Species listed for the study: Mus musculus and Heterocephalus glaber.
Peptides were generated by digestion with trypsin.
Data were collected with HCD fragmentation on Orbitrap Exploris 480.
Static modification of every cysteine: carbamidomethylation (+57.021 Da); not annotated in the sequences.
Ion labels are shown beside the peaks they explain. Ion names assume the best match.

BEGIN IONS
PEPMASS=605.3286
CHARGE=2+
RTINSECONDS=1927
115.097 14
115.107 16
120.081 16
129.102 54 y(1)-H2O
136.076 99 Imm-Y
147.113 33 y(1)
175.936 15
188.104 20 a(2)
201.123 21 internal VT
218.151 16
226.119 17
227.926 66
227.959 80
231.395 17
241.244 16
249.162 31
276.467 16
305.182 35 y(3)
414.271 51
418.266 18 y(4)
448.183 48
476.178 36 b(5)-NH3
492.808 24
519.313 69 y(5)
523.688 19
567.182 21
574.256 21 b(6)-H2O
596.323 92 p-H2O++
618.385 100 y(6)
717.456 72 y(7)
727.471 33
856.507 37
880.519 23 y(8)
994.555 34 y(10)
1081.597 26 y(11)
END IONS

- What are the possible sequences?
  1) QSGGYVVTIGTK	0.99

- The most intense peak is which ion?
  m/z 618.385 is labelled y(6), which refers to the last 6 residues (VTIGTK), charge 1+.